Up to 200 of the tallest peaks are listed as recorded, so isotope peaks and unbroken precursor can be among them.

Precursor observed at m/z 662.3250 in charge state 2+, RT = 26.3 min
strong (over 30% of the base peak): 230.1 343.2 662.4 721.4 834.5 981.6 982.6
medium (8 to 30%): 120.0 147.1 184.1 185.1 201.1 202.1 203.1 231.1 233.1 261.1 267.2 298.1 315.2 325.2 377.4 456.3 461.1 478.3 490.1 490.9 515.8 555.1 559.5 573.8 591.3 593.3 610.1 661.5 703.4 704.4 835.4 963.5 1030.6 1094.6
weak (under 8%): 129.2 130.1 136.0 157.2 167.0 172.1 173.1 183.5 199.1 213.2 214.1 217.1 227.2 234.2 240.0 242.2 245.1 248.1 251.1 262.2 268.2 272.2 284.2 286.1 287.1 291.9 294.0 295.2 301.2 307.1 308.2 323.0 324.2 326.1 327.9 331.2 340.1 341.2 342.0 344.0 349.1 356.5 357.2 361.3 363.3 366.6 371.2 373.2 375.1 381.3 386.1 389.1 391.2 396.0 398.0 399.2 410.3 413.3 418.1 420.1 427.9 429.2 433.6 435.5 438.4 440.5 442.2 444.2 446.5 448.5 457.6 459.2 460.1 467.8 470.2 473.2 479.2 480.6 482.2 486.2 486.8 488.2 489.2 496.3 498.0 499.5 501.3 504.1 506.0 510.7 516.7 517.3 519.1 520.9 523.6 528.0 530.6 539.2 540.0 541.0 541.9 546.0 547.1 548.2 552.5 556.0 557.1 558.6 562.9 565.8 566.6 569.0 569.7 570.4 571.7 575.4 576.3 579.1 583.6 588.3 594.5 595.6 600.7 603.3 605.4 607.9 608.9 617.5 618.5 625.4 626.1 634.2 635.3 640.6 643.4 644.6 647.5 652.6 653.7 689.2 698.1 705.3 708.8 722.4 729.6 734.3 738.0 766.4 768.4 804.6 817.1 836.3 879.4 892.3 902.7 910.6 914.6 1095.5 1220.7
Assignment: NDIFIQDETTK
Confidence: 0.99
Theoretical neutral mass: 1322.6354 Da; Mass error: +0.0 ppm; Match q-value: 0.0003; Protein: Beta-lactamase domain-containing protein (Ccel_2712, B8I7F2); Precursor neutral mass: 1322.635 Da; Order not fixed by the main ion series: N1-D2, E8-T10
Fragment matches: y1+ at 147.1 | y4+ at 478.3 | y5+ at 593.3 | y6+ at 721.4 | y7+ at 834.5 | y8+ at 981.6 | y9+ at 1094.6 | b2+ at 230.1 | b3+ at 343.2 | b4+ at 490.1 | b5+ at 603.3 | y6-H2O+ at 703.4 | y6-NH3+ at 704.4 | y8-H2O+ at 963.5 | b3-H2O+ at 325.2 | a2+ at 202.1 | a3+ at 315.2 | immonium F at 120.0 | y4+ iso1 at 479.2 | y5+ iso1 at 594.5 | y6-NH3+ iso1 at 705.3 | y6+ iso1 at 722.4 | y7+ iso1 at 835.4 | y8+ iso1 at 982.6 | y9+ iso1 at 1095.5

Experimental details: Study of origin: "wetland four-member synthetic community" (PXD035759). Sample conditions: organism: Ruminiclostridium cellulolyticum + Desulfovibrio vulgaris + Methanospirillum hungatei + Methanosaeta concilii; strain: H10 + Hildenborough + JF-1 + GP6; material: cells (quad-culture cell pellet); medium: modified VM medium with 10 g/L cellulose. The protein sample was treated with trypsin for digestion. Instrument and fragmentation method: LTQ Orbitrap Elite, HCD. Low-resolution MS/MS; allow 0.5 m/z on fragment masses.